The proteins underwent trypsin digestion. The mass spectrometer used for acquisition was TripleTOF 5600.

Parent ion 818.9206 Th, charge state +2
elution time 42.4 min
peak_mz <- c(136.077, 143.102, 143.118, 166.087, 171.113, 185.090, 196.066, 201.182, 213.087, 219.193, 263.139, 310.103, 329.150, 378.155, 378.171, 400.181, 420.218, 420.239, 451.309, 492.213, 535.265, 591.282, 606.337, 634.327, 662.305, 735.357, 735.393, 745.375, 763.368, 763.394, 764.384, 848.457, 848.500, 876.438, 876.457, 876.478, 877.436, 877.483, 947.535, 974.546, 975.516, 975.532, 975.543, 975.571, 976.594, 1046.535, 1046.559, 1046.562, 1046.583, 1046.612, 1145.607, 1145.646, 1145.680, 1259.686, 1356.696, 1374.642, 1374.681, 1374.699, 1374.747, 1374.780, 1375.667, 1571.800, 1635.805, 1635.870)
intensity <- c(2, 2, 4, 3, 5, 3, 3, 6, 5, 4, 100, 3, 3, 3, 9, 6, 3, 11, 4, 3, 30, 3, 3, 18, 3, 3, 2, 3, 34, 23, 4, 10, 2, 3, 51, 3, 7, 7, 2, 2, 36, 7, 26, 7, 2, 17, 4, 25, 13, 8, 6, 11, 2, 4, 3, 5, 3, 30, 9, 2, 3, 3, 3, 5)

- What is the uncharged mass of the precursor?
  Neutral mass = 2 × (m/z − 1.00728) = 1635.827 Da.

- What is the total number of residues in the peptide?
  Residue count: 12.

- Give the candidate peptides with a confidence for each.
  1) [+304.2054]-DDVELVAVNDPF	confident, 99%

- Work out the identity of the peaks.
  143.118 (VA-CO internal); 166.087 (y1); 171.113 (VA internal); 185.090 (DP-CO internal); 213.087 (DP internal); 263.139 (y2); 378.171 (y3); 400.181 (AVND internal); 420.239 (b1); 492.213 (y4); 535.265 (b2); 591.282 (y5); 606.337 (a3); 634.327 (b3); 662.305 (y6); 745.375 (b4-H2O); 763.368 (b4); 876.457 (b5); 947.535 (a6); 975.532 (b6); 1046.562 (b7); 1145.646 (b8); 1259.686 (b9); 1356.696 (b10-H2O); 1374.699 (b10)

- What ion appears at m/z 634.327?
  The signal at m/z 634.327 corresponds to b3, namely the first 3 residues (DDV), charge 1+.